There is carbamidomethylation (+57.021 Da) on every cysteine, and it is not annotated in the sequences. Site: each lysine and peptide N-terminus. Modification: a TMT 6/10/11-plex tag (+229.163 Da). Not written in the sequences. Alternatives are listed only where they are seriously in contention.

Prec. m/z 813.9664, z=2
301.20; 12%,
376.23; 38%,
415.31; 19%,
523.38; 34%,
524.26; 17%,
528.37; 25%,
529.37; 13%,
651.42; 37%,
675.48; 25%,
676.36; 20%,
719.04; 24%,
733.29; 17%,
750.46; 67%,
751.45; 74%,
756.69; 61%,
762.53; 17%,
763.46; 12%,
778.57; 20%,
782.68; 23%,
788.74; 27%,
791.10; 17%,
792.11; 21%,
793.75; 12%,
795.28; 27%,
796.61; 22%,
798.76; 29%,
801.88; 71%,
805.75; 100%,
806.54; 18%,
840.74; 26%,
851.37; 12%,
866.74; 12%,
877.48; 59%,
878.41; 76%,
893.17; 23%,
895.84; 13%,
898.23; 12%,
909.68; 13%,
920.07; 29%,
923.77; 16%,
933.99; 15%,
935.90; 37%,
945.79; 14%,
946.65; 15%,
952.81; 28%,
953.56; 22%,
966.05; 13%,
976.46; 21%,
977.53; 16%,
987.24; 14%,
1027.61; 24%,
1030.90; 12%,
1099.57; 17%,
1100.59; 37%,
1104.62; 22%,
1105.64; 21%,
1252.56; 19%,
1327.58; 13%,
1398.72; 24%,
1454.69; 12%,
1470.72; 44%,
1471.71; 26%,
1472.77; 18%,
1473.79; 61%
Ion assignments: 376.23 y1 +K; 523.38 y2 +F; 651.42 y3 +Q; 750.46 y4 +V; 1099.57 y7 +FSD; 301.20 b1 +A; 415.31 b2 +N; 528.37 b3 +L; 675.48 b4 +F; 762.53 b5 +S; 877.48 b6 +D; 976.46 b7 +V; 1104.62 b8 +Q; 977.53 b7 iso1
Peptide: ANLFSDVQFK [almost certain, 99%]
Elemental formula: C70[13C]8H121N15[15N]2O20; Calculated mass: 1625.9183 Da; Matched intensity: 24%; From protein: X-ray repair cross-complementing protein 6 (XRCC6, P12956); Location: 151-160; Peptide ends: one end was not made by the enzyme; Residues whose order the peaks leave open: none

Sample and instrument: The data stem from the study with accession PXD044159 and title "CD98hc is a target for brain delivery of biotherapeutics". Species: Homo sapiens. Digestion protease: trypsin. Mass spectrometer: Orbitrap Fusion. Fragmentation method: CID. Fragment tolerance: 0.5 m/z.